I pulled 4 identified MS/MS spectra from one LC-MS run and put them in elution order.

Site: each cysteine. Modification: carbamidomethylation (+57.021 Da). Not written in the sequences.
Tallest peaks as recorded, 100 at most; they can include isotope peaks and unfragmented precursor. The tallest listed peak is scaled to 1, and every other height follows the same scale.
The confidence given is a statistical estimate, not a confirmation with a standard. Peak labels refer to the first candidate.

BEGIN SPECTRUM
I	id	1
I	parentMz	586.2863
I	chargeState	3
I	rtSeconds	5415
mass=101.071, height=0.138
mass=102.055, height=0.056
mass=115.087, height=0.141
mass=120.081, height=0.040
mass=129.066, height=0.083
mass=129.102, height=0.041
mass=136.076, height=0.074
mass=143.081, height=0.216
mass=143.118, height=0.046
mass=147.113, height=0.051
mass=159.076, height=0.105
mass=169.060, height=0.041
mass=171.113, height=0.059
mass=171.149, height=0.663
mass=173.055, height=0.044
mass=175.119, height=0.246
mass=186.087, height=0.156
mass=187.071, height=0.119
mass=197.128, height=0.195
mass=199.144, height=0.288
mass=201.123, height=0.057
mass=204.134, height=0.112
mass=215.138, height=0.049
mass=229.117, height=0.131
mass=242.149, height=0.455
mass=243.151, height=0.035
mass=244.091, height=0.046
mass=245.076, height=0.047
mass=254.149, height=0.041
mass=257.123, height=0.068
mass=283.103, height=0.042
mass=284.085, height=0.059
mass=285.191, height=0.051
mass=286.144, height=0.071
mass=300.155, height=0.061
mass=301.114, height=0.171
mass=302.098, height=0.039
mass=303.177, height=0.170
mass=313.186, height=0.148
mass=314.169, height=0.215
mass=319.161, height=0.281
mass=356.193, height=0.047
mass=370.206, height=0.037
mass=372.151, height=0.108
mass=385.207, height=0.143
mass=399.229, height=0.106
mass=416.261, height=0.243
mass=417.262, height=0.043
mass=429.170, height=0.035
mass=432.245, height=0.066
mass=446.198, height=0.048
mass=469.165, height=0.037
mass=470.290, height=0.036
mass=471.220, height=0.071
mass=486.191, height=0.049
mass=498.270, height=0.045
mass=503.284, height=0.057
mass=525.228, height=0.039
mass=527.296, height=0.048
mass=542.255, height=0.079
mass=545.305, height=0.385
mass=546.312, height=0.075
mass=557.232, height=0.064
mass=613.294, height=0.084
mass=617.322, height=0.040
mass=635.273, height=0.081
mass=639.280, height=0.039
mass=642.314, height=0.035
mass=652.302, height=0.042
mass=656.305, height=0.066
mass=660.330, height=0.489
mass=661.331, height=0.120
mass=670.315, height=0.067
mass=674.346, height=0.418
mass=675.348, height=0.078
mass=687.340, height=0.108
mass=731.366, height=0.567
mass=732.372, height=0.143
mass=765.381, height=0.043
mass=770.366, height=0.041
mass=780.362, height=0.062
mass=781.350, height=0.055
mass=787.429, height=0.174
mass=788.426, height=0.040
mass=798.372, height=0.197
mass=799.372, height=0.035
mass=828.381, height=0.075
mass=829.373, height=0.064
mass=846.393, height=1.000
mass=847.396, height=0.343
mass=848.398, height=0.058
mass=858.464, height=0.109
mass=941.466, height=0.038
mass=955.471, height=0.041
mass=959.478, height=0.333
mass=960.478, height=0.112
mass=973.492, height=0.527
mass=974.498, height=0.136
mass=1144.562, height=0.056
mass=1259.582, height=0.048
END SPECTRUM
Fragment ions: 175.119: y(1), 303.177: y(2), 416.261: y(3), 545.305: y(4), 660.330: y(5), 731.366: y(6), 846.393: y(7), 959.478: y(8), 1144.562: y(10), 1259.582: y(11), 143.081: b(2), 242.149: b(3), 313.186: b(4), 370.206: b(5), 498.270: b(6), 613.294: b(7), 670.315: b(8), 798.372: b(9), 527.296: y(4)-H2O, 642.314: y(5)-H2O, 828.381: y(7)-H2O, 829.373: y(7)-NH3, 941.466: y(8)-H2O, 652.302: b(8)-H2O, 780.362: b(9)-H2O, 781.350: b(9)-NH3, 115.087: a(2), 285.191: a(4), 129.066: AG internal, 143.118: AV-CO internal, 159.076: DA-CO internal, 171.113: AV internal, 173.055: DG internal, 186.087: GQ internal, 187.071: DA internal, 201.123: ID-CO internal, 229.117: ID internal, 244.091: QD internal, 245.076: DE internal, 257.123: AGQ internal, 300.155: IDA internal, 301.114: GQD internal, 302.098: DAD internal, 356.193: VAGQ internal, 372.151: AGQD internal, 429.170: QDGQ internal, 101.071: immonium Q, 102.055: immonium E, 243.151: b(3) M+1, 417.262: y(3) M+1, 546.312: y(4) M+1, 661.331: y(5) M+1, 732.372: y(6) M+1, 799.372: b(9) M+1, 847.396: y(7) M+1, 848.398: y(7) M+2, 960.478: y(8) M+1
Proposed peptides:
1) AAVAGQDGQIDADELQR [confident]

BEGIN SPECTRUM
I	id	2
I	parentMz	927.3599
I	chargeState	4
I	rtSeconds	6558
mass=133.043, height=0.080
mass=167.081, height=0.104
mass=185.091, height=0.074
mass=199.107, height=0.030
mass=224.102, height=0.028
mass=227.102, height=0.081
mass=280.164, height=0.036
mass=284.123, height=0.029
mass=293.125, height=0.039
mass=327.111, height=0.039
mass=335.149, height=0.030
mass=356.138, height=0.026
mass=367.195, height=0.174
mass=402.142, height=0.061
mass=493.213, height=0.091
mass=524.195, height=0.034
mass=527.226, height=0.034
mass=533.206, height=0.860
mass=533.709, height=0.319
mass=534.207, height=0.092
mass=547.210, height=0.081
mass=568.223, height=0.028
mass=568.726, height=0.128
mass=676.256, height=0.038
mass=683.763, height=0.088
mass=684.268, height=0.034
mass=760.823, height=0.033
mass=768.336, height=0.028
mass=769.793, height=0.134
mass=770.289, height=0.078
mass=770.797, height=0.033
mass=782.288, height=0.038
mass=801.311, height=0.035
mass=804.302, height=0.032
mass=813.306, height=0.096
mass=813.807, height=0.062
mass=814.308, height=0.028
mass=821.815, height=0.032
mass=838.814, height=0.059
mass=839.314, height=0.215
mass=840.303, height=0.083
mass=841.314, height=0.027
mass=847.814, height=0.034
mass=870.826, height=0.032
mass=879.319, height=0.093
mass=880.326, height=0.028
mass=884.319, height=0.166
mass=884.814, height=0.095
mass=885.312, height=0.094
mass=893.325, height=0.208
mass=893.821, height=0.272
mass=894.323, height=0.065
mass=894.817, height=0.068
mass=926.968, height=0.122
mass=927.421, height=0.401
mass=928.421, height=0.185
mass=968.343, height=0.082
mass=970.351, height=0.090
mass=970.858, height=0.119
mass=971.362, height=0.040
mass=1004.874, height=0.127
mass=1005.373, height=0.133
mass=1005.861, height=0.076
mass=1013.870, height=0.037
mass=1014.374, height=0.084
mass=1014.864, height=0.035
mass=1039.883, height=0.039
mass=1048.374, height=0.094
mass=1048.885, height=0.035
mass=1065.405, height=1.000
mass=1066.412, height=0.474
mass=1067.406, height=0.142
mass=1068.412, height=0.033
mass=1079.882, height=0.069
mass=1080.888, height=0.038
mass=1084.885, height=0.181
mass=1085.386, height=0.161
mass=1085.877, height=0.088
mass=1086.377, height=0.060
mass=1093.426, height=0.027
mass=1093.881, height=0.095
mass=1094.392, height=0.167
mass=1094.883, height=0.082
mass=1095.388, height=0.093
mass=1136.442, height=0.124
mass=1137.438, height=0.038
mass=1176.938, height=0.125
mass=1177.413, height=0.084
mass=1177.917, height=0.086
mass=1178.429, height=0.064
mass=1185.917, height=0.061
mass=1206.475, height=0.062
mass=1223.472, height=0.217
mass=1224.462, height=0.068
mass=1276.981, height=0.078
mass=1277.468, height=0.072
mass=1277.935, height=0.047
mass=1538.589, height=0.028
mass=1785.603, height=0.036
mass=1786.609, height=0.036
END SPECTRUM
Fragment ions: 335.149: y(2), 493.213: y(4), 782.288: y(6), 839.314: y(7), 968.343: y(8), 1065.405: y(9), 533.206: y(9)²⁺, 1136.442: y(10), 568.726: y(10)²⁺, 1223.472: y(11), 760.823: y(14)²⁺, 801.311: b(7), 1093.426: b(9), 547.210: b(9)²⁺, 683.763: b(11)²⁺, 1538.589: b(13), 769.793: b(13)²⁺, 813.306: b(14)²⁺, 1785.603: b(15), 893.325: b(15)²⁺, 970.351: b(17)²⁺, 1013.870: b(18)²⁺, 676.256: b(18)³⁺, 1093.881: b(19)²⁺, 1185.917: b(21)²⁺, 1048.374: y(9)-NH3, 524.195: y(9)-H2O²⁺, 1206.475: y(11)-NH3, 804.302: b(14)-H2O²⁺, 884.319: b(15)-H2O²⁺, 1004.874: b(18)-H2O²⁺, 1084.885: b(19)-H2O²⁺, 1176.938: b(21)-H2O²⁺, 1177.413: b(21)-NH3²⁺, 1276.981: b(23)-H2O²⁺, 1277.468: b(23)-NH3²⁺, 167.081: PS-H2O internal, 185.091: PS internal, 199.107: PE-CO internal, 227.102: PE internal, 284.123: PEG internal, 402.142: SCPG internal, 133.043: immonium C(cam), 533.709: y(9)²⁺ M+1, 534.207: y(9)²⁺ M+2, 684.268: b(11)²⁺ M+1, 770.289: b(13)²⁺ M+1, 770.797: b(13)²⁺ M+2, 813.807: b(14)²⁺ M+1, 814.308: b(14)²⁺ M+2, 884.814: b(15)-H2O²⁺ M+1, 885.312: b(15)-H2O²⁺ M+2, 893.821: b(15)²⁺ M+1, 894.323: b(15)²⁺ M+2, 894.817: b(15)²⁺ M+3, 970.858: b(17)²⁺ M+1, 971.362: b(17)²⁺ M+2, 1005.373: b(18)-H2O²⁺ M+1, 1014.374: b(18)²⁺ M+1, 1066.412: y(9) M+1, 1085.386: b(19)-H2O²⁺ M+1, 1094.392: b(19)²⁺ M+1, 1137.438: y(10) M+1, 1177.917: b(21)-NH3²⁺ M+1, 1178.429: b(21)-NH3²⁺ M+2, 1786.609: b(15) M+1
Proposed peptides:
1) (-17.03)-QCPAHSHYELCGDSCPGSCPSLSAPEGCESACR [confident]

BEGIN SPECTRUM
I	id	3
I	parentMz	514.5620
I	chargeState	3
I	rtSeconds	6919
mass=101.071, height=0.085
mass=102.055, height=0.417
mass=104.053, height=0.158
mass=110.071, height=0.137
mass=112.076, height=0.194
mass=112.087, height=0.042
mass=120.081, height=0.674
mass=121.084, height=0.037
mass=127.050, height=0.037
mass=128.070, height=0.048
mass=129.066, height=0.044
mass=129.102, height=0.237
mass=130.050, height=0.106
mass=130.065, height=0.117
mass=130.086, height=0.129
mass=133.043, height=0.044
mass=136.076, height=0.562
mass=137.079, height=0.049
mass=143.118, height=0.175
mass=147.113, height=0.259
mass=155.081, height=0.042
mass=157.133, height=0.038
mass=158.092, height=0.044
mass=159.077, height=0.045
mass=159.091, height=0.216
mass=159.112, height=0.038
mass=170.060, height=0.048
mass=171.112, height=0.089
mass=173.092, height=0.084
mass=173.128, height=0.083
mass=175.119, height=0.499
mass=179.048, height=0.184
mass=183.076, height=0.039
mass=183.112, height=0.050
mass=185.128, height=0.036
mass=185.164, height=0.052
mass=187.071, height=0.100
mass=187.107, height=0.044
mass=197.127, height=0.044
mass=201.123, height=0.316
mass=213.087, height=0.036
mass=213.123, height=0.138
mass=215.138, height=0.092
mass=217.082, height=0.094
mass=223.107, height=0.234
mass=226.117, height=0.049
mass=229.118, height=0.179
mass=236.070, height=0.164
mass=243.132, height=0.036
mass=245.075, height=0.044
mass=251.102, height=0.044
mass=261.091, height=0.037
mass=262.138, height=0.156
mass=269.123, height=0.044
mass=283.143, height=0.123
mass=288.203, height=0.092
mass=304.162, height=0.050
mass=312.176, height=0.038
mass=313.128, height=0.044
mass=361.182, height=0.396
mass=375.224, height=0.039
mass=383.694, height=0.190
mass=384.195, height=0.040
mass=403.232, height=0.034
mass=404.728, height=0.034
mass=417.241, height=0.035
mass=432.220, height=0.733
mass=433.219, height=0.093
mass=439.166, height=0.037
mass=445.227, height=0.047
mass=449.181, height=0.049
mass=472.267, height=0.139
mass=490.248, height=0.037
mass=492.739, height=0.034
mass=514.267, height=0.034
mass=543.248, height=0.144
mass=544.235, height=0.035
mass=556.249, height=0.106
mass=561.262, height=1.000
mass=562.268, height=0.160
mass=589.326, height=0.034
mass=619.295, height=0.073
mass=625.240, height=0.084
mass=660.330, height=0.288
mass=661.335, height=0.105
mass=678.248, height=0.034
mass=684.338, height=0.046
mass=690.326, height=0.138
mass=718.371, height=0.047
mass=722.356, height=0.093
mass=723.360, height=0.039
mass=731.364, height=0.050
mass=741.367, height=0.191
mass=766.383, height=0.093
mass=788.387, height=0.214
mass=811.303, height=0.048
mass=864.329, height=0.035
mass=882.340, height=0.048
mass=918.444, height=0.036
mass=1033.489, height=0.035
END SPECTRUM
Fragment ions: 175.119: y(1), 304.162: y(2), 361.182: y(3), 432.220: y(4), 561.262: y(5), 660.330: y(6), 731.364: y(7), 788.387: y(8), 625.240: b(5), 811.303: b(7), 882.340: b(8), 158.092: y(1)-NH3, 543.248: y(5)-H2O, 544.235: y(5)-NH3, 313.128: b(3)-H2O, 864.329: b(8)-H2O, 439.166: SGYM internal, 102.055: immonium E, 104.053: immonium M, 112.087: immonium R-NH3, 136.076: immonium Y, 159.091: immonium W, 137.079: immonium Y M+1, 433.219: y(4) M+1, 562.268: y(5) M+1, 661.335: y(6) M+1
Proposed peptides:
1) WSGYMEGAVEAGER [confident]

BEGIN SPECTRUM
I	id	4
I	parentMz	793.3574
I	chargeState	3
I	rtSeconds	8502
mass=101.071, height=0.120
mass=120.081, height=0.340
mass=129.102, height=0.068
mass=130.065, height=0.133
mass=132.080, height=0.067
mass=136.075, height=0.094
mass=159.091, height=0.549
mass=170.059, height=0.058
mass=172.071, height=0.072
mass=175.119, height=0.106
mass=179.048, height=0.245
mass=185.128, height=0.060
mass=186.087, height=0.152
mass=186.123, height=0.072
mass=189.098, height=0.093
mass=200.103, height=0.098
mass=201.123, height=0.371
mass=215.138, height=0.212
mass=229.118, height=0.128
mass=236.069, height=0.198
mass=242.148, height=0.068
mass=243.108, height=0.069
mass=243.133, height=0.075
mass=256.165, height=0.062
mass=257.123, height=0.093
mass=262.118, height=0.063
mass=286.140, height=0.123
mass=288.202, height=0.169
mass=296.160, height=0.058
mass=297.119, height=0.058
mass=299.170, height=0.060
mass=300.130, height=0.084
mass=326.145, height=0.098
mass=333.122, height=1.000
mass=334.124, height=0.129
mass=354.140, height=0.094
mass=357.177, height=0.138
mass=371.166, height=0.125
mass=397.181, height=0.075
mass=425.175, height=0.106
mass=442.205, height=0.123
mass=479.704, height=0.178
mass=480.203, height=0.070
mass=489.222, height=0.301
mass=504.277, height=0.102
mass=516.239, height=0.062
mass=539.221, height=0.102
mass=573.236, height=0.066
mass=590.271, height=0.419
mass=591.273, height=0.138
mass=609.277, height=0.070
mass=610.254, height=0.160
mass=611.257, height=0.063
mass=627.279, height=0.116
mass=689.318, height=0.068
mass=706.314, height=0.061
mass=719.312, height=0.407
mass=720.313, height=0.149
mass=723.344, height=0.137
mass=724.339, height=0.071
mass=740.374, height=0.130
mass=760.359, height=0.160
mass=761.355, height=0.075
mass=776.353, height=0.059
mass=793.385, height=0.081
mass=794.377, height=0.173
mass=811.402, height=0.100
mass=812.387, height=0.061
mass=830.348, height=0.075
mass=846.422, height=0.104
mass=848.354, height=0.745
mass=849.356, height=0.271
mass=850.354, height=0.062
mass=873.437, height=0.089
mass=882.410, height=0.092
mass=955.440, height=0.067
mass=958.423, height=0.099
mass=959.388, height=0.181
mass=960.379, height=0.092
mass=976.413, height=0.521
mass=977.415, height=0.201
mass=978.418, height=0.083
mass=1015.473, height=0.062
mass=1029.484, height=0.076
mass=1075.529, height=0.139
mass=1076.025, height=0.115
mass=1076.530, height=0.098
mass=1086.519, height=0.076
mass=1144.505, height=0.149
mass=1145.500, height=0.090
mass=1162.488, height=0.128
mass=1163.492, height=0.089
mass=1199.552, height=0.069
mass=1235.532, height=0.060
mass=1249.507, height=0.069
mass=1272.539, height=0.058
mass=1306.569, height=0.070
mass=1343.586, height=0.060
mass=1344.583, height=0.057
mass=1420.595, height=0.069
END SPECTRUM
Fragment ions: 179.048: y(1), 236.069: y(2), 333.122: y(3), 489.222: y(4), 590.271: y(5), 719.312: y(6), 848.354: y(7), 976.413: y(8), 1162.488: y(9), 1420.595: y(12), 172.071: b(3), 300.130: b(4), 371.166: b(5), 442.205: b(6), 627.279: b(8), 740.374: b(9), 811.402: b(10), 830.348: y(7)-H2O, 959.388: y(8)-NH3, 479.704: y(8)-H2O²⁺, 354.140: b(5)-NH3, 425.175: b(6)-NH3, 539.221: b(7)-NH3, 609.277: b(8)-H2O, 610.254: b(8)-NH3, 723.344: b(9)-NH3, 1199.552: b(14)-NH3, 185.128: AL internal, 186.087: GQ internal, 200.103: QA internal, 243.108: GGQ internal, 256.165: ALA internal, 257.123: GQA internal, 299.170: NAL internal, 516.239: EETR internal, 101.071: immonium Q, 120.081: immonium F, 159.091: immonium W, 334.124: y(3) M+1, 480.203: y(8)-H2O²⁺ M+1, 591.273: y(5) M+1, 611.257: b(8)-NH3 M+1, 720.313: y(6) M+1, 849.356: y(7) M+1, 850.354: y(7) M+2, 977.415: y(8) M+1, 978.418: y(8) M+2, 1163.492: y(9) M+1
Proposed peptides:
1) GGGQAANALAFGNSWQEETRPGC [confident]

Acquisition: Organism: Homo sapiens. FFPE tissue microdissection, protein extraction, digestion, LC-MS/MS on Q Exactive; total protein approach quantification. Experimental condition: material: colorectal tissue, microdissected cells (FFPE); clinical group: normal mucosa. Ion dissociation was performed by HCD.